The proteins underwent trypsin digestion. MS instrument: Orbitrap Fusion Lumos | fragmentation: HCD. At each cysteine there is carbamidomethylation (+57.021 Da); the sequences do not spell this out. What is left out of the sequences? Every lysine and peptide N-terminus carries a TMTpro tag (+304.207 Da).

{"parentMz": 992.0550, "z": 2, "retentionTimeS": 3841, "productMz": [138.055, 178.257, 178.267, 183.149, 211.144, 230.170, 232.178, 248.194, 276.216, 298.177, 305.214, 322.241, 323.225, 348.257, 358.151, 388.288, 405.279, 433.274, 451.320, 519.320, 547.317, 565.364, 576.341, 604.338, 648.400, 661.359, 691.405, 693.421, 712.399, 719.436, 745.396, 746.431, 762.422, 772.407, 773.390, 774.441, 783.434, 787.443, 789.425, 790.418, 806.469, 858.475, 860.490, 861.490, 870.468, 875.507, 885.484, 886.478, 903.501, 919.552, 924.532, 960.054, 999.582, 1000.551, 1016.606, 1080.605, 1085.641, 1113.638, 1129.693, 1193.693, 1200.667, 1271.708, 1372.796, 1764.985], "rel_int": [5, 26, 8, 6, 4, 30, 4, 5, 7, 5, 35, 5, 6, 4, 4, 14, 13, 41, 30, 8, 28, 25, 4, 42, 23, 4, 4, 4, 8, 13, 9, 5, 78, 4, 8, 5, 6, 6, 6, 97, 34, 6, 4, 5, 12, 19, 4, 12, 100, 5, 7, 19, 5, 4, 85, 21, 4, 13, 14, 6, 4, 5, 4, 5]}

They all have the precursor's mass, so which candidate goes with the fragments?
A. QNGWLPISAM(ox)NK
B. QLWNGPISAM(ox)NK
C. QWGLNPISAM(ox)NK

A, which is QNGWLPISAM(ox)NK.

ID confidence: almost certain
Fragment ions: 903.501 is b5, 790.418 is b4, 1016.606 is y7-CH4SO, 762.422 is a4, 604.338 is b3, 433.274 is b1, 305.214 is intact tag, 806.469 is y5-CH4SO, 451.320 is y1, 547.317 is b2, 565.364 is y2, 648.400 is y3-CH4SO, 1080.605 is y7, 875.507 is a5, 960.054 is parent-CH4SO++, 1129.693 is y8-CH4SO, 1113.638 is b7, 719.436 is y4-CH4SO, 405.279 is a1, 886.478 is b5-NH3, 870.468 is y5, 712.399 is y3, 773.390 is b4-NH3, 519.320 is a2, 1193.693 is y8, 783.434 is y4, 183.149 is internal LP-CO, 919.552 is y6-CH4SO, 1271.708 is b9, 298.177 is internal PIS, 1085.641 is a7, 1200.667 is b8, 1372.796 is y10-CH4SO, 358.151 is internal NGW, 885.484 is b5-H2O, 211.144 is internal LP, 772.407 is b4-H2O, 576.341 is a3, 1000.551 is b6